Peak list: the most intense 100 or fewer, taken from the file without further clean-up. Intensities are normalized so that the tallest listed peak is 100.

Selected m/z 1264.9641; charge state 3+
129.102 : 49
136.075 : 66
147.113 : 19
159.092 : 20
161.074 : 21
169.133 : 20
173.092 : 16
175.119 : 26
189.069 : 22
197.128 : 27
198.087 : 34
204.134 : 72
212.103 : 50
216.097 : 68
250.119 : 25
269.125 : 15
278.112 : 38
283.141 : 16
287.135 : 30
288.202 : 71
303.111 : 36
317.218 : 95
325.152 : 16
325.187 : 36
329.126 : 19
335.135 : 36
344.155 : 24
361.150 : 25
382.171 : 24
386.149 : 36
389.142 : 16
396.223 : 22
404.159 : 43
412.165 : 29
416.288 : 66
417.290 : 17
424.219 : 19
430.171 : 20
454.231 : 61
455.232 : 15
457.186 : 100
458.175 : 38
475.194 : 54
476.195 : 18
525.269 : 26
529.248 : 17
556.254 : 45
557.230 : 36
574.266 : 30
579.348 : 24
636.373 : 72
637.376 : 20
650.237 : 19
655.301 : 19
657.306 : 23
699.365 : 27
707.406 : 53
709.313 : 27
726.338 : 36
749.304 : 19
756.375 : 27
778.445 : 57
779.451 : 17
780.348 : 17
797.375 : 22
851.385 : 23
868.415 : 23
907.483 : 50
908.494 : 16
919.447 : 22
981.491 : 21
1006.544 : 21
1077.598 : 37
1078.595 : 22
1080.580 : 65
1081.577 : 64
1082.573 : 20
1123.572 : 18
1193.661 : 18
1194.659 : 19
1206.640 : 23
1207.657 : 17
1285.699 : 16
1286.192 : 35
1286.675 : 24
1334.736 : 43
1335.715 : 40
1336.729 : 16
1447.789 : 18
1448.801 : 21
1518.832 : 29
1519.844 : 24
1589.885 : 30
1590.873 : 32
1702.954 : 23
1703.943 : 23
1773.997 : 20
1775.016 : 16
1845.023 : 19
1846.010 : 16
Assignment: GMNTAVGDEGGYAPNLESNAAALAAIKEAVEAAGYVLGK
Conf.: 99%
Calculated mass: 3791.8676 Da | Intensity explained: 65% | Cleavages seen: 25 of 38 | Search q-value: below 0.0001 | Taxon: Proteus mirabilis | Order not shown by the fragments: G1-M2, G7-A13, P14-A20
Marked peaks: y1-H2O+ at 129.102 | Y immonium at 136.075 | y1+ at 147.113 | a2+ at 161.074 | int. TA at 173.092 | b2+ at 189.069 | int. NT-H2O at 198.087 | y2+ at 204.134 | int. PN at 212.103 | int. NT at 216.097 | int. NTA-H2O at 269.125 | int. GGY at 278.112 | int. APN at 283.141 | int. NTA at 287.135 | b3+ at 303.111 | y3+ at 317.218 | int. PNL at 325.187 | int. SNAA at 344.155 | b4-H2O+ at 386.149 | int. APNL at 396.223 | b4+ at 404.159 | y4+ at 416.288 | y4+ iso1 at 417.290 | int. PNLE at 454.231 | int. PNLE iso1 at 455.232 | b5-H2O+ at 457.186 | b5-NH3+ at 458.175 | b5+ at 475.194 | b5+ iso1 at 476.195 | b6-H2O+ at 556.254 | b6-NH3+ at 557.230 | b6+ at 574.266 | y5+ at 579.348 | y6+ at 636.373 | y6+ iso1 at 637.376 | int. PNLESN at 655.301 | y7+ at 707.406 | y8+ at 778.445 | y8+ iso1 at 779.451 | y9+ at 907.483 | y9+ iso1 at 908.494 | y10+ at 1006.544 | y11+ at 1077.598 | y11+ iso1 at 1078.595 | y12+ at 1206.640 | y26++ at 1285.699 | y26++ iso1 at 1286.192 | y13+ at 1334.736 | y14+ at 1447.789 | y14+ iso1 at 1448.801 | y15+ at 1518.832 | y15+ iso1 at 1519.844 | y16+ at 1589.885 | y17+ at 1702.954 | y17+ iso1 at 1703.943 | y18+ at 1773.997 | y19+ at 1845.023

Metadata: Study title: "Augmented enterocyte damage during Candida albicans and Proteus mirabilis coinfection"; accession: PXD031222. Organisms in this study: Candida albicans and Proteus mirabilis HI4320. Sample details: strain: HI4320; medium: KBM cell culture medium; treatment: none (unconditioned medium); time: 5 h. The proteins underwent trypsin digestion. Instrument for these spectra: Q Exactive HF.